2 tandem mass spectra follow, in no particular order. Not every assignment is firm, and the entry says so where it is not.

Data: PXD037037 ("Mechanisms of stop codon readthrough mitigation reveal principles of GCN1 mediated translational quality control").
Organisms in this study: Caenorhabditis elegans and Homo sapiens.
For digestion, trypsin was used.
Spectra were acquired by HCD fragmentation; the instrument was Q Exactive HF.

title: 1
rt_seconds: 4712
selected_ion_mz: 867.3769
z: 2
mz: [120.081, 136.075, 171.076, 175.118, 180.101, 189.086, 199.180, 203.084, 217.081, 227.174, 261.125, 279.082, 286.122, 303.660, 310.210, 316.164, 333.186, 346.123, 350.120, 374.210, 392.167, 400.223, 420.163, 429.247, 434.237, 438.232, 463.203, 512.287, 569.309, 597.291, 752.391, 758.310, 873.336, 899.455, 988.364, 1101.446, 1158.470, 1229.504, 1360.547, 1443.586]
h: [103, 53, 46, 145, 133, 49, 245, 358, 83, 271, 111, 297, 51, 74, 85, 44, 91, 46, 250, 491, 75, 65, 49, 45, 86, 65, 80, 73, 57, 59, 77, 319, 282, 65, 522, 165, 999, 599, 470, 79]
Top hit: not identified

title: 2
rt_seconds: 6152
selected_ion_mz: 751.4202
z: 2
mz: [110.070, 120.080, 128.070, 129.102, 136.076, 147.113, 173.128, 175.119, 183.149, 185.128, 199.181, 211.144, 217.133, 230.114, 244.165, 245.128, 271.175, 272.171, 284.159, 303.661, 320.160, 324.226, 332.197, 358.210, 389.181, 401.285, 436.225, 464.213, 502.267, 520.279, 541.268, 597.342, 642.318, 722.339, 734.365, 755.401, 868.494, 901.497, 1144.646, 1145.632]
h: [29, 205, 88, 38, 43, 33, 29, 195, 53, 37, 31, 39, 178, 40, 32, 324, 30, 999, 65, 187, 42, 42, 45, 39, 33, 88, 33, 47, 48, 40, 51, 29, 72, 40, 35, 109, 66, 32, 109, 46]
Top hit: LSTFALIITPGDPR picked at isotope +1 - 90%
Identified fragments: 175.119 y1+ +R | 272.171 y2+ +P | 541.268 y5+ +PGD | 642.318 y6+ +T | 755.401 y7+ +I | 868.494 y8+ +I | 520.279 b5+ | 284.159 b3-H2O+ | 502.267 b5-H2O+ | 173.128 a2+ | 185.128 int(AL) | 320.160 int(TFA) | 332.197 int(FAL) | 120.080 Imm-F